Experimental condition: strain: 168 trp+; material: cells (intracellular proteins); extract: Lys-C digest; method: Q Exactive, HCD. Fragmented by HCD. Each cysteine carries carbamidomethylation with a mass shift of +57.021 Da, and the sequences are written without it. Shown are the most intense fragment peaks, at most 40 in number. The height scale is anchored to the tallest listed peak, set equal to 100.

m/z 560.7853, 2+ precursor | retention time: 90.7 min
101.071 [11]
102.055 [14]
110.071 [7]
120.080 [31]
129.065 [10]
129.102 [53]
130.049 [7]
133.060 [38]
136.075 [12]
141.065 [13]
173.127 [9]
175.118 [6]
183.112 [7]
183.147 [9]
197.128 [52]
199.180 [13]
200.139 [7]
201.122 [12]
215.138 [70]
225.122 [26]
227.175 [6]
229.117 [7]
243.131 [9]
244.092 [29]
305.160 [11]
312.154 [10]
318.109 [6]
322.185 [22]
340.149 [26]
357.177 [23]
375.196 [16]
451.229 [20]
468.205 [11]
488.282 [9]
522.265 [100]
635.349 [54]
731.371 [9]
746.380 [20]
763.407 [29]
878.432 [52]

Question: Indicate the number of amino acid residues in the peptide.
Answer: Length: 9 residues.

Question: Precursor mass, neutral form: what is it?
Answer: Applying (m/z − 1.00728) × 2 yields 1119.556 Da.

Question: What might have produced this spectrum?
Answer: ELDQIAERF
Confidence: confident, 99%

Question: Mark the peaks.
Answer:
322.19 → y2
451.23 → y3
522.27 → y4
635.35 → y5
763.41 → y6
878.43 → y7
243.13 → b2
305.16 → y2-NH3
746.38 → y6-NH3
225.12 → b2-H2O
340.15 → b3-H2O
468.21 → b4-H2O
102.06 → a1
215.14 → a2
201.12 → internal-LD-CO
229.12 → internal-LD
244.09 → internal-DQ
357.18 → internal-LDQ
101.07 → imm(Q)
120.08 → imm(F)

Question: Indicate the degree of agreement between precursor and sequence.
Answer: The calculated m/z is 560.7853, so the error is 0.0 ppm.

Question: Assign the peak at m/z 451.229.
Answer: m/z 451.229 is due to y3, that is, the last 3 residues (ERF), charge 1+.

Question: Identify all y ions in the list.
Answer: y2, y3, y4, y5, y6 and y7.

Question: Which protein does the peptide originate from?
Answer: Methionine aminopeptidase 1 (map, P19994), residues 39 to 47.